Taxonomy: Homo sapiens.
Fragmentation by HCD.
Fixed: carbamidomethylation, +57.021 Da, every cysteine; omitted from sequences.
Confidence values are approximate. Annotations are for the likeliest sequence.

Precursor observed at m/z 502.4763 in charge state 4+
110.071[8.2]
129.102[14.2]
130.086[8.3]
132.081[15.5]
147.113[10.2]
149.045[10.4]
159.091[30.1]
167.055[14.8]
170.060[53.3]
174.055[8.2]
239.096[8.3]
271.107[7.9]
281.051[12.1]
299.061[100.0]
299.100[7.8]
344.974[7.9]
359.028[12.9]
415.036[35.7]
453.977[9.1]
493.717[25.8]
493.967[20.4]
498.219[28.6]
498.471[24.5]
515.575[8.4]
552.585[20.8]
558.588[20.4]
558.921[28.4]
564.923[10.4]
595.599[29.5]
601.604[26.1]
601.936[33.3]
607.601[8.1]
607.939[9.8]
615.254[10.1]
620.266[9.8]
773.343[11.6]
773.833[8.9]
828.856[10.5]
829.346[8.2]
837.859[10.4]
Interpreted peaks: imm W 159.091 | parent-NH3^4 498.219 | parent-NH3^4+i 498.471 | y1-H2O 129.102 | y12-NH3^2 773.343 | y13-NH3^2 837.859 | y1 147.113 | y14^3+i 607.939 | y1-NH3 130.086 | imm H 110.071 | y14^3 607.601
Best match: WEEEEDHEKERPEHK
Chance of being right: 60%
Precursor neutral mass: 2005.876 Da